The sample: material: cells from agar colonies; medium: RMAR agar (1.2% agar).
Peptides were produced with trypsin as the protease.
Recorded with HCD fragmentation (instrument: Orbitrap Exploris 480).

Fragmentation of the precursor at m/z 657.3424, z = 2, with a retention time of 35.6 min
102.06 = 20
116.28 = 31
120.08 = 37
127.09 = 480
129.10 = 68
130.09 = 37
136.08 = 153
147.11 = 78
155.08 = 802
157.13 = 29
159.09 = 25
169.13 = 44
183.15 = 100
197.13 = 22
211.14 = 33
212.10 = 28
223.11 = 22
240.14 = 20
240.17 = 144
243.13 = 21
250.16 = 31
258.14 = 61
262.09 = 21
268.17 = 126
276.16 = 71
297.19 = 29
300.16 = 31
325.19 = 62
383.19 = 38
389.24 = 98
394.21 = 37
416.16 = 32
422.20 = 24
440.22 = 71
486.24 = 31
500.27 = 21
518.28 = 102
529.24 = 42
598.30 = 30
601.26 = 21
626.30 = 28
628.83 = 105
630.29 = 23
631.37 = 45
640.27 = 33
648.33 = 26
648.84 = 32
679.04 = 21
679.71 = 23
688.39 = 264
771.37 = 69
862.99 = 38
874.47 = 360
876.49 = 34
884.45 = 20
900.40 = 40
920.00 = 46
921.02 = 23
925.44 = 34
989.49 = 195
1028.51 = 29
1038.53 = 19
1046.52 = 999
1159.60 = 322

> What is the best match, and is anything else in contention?
GPIGDWGLEIEK
Posterior probability: 0.99

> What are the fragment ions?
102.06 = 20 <imm. E>
116.28 = 31 <unknown>
120.08 = 37 <unknown>
127.09 = 480 <a2>
129.10 = 68 <y1-18>
130.09 = 37 <y1-17>
136.08 = 153 <unknown>
147.11 = 78 <y1>
155.08 = 802 <b2>
157.13 = 29 <unknown>
159.09 = 25 <imm. W>
169.13 = 44 <unknown>
183.15 = 100 <int. PI-28>
197.13 = 22 <unknown>
211.14 = 33 <int. PI>
212.10 = 28 <unknown>
223.11 = 22 <unknown>
240.14 = 20 <unknown>
240.17 = 144 <a3>
243.13 = 21 <int. LE>
250.16 = 31 <b3-18>
258.14 = 61 <y2-18>
262.09 = 21 <unknown>
268.17 = 126 <b3>
276.16 = 71 <y2>
297.19 = 29 <a4>
300.16 = 31 <int. GLE>
325.19 = 62 <b4>
383.19 = 38 <int. PIGD>
389.24 = 98 <y3>
394.21 = 37 <unknown>
416.16 = 32 <int. GDWG>
422.20 = 24 <b5-18>
440.22 = 71 <b5>
486.24 = 31 <int. WGLE>
500.27 = 21 <y4-18>
518.28 = 102 <y4>
529.24 = 42 <unknown>
598.30 = 30 <a6>
601.26 = 21 <unknown>
626.30 = 28 <b6>
628.83 = 105 <y11^2+>
630.29 = 23 <unknown>
631.37 = 45 <y5>
640.27 = 33 <unknown>
648.33 = 26 <precursor-18^2+>
648.84 = 32 <precursor-18^2+ isotope>
679.04 = 21 <unknown>
679.71 = 23 <unknown>
688.39 = 264 <y6>
771.37 = 69 <unknown>
862.99 = 38 <unknown>
874.47 = 360 <y7>
876.49 = 34 <unknown>
884.45 = 20 <unknown>
900.40 = 40 <unknown>
920.00 = 46 <unknown>
921.02 = 23 <unknown>
925.44 = 34 <b9>
989.49 = 195 <y8>
1028.51 = 29 <y9-18>
1038.53 = 19 <b10>
1046.52 = 999 <y9>
1159.60 = 322 <y10>

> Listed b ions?
b2, b3, b4, b5, b6, b9 and b10.

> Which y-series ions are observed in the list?
y1, y2, y3, y4, y5, y6, y7, y8, y9, y10 and y11.

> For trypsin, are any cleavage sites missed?
Zero.

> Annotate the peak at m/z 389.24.
m/z 389.24 = y3; the last 3 residues (IEK), charge 1+.